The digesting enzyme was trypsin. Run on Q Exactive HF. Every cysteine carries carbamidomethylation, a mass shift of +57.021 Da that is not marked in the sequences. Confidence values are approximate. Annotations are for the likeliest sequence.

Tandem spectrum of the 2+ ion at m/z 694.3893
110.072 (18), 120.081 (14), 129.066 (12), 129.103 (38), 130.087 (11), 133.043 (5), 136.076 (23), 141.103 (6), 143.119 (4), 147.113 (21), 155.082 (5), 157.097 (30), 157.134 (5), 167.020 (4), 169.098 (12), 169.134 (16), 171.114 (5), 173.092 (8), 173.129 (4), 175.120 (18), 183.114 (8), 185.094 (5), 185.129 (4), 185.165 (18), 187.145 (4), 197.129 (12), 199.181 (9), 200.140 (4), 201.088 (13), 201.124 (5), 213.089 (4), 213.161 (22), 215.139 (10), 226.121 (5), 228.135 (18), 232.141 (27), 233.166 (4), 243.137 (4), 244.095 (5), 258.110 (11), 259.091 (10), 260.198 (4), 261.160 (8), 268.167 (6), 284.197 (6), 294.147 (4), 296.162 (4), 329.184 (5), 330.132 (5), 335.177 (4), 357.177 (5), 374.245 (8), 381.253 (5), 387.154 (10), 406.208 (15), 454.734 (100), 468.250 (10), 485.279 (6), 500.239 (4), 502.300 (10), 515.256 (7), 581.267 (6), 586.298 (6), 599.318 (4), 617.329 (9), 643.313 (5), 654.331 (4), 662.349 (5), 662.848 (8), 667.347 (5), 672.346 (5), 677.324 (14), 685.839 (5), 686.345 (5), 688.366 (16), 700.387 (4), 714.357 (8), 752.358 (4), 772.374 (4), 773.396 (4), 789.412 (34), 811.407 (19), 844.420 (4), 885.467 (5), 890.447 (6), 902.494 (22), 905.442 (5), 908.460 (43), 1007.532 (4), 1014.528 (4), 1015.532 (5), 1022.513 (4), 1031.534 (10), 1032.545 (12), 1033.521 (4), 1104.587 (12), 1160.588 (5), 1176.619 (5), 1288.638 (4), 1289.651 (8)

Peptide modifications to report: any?
Affirmative: deamidation on N13.

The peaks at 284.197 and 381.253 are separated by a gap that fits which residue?
They sit 97.056 apart, and that matches proline (P) (residue mass 97.053).

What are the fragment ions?
454.73: y10++; 908.46: y10; 232.14: y2; 213.16: b2; 811.41: y9; 175.12: y1; 185.17: a2; 406.21: y9++; 1104.59: y12; 714.36: y8; 515.26: y5; 284.20: b3; 268.17: VAP internal; 586.30: y6; 226.12: PGA internal; 244.10: AN[+0.9840]G internal; 381.25: b4; 1007.53: y11

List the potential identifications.
#1 LVAPVPPGAAPAN[+0.9840]GR [0.95]